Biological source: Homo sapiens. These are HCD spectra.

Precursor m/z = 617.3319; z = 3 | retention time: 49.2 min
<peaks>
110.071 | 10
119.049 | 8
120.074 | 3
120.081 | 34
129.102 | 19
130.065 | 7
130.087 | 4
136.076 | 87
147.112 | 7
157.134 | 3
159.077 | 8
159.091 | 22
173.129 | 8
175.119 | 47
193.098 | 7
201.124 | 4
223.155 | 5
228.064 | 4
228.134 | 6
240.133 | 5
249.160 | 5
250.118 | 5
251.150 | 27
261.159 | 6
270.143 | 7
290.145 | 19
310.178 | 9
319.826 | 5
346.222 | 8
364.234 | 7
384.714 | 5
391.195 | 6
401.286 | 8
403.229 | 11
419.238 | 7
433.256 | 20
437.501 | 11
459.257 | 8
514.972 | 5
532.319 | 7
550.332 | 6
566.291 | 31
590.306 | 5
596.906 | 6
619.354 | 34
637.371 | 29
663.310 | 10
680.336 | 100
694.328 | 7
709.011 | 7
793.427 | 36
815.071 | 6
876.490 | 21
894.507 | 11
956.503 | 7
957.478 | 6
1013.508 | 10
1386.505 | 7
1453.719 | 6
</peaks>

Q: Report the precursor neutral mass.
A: 1848.974 Da; that is (m/z − 1.00728) times 3.

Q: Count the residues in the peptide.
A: Number of residues: 16.

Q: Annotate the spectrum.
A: 110.071 -> H immonium, 136.076 -> Y immonium, 173.129 -> internal LS-CO, 175.119 -> y1, 201.124 -> internal LS, 223.155 -> a2, 228.134 -> internal IN, 251.150 -> b2, 290.145 -> y2, 310.178 -> b6-H2O(2+), 346.222 -> b3-H2O, 364.234 -> b3, 391.195 -> internal YIN, 403.229 -> y3, 419.238 -> b8(2+), 433.256 -> b4-H2O, 532.319 -> b5-H2O, 550.332 -> b5, 566.291 -> y4, 619.354 -> b6-H2O, 637.371 -> b6, 663.310 -> y5-NH3, 680.336 -> y5, 793.427 -> y6, 876.490 -> b9-H2O, 894.507 -> b9, 956.503 -> y7, 1013.508 -> y8

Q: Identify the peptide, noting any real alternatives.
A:
1. HLLSVSLSGYINYLDR [very strong]

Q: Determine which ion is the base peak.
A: The ion at m/z 680.336 is y5, corresponding to the last 5 residues (NYLDR), charge 1+.

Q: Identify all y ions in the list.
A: y1, y2, y3, y4, y5, y6, y7 and y8.

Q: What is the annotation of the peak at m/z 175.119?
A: mz=175.119; ion=y1; description=the last residue (R), charge 1+

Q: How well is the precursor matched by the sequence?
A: The deviation from the calculated m/z of 617.3317 is +0.3 ppm.